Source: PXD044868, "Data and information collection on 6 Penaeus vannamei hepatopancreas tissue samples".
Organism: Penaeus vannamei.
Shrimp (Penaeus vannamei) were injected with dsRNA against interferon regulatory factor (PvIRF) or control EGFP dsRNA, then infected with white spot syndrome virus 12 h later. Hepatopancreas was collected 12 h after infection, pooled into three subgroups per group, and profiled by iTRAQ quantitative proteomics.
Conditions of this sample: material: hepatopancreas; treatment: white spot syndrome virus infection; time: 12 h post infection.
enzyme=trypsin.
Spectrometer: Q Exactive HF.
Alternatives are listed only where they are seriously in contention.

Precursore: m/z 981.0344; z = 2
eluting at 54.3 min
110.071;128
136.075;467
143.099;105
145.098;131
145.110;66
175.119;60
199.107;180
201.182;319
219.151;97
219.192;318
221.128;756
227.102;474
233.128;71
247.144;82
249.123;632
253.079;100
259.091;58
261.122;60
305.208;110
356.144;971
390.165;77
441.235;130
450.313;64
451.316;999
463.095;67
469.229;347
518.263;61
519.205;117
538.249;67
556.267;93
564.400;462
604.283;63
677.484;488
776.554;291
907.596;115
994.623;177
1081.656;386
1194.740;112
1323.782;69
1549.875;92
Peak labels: 451.32 y1, 564.40 y2, 677.48 y3, 776.55 y4, 907.60 y5, 994.62 y6, 1081.66 y7, 1194.74 y8, 1323.78 y9, 1549.88 y11, 249.12 b2, 221.13 a2, 199.11 internal PE-CO, 227.10 internal PE, 233.13 internal YP-CO, 259.09 internal EE, 261.12 internal YP, 356.14 internal PEE, 390.17 internal YPE, 469.23 internal PEEI, 519.21 internal YPEE, 136.08 Imm-Y
Peptide candidates:
1. TFYPEEISSMVLIK[+304.2054] | confident
PTMs: an iTRAQ 8-plex tag on K14
Molecular formula: C84[13C]7H145N18[15N]O26S
Theoretical neutral mass: 1960.0534 Da
Error: +0.4 ppm
Matched intensity: 78%
Bonds covered: 11 of 13
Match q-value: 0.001
Order not fixed by the main ion series: T1-F2, P4-E5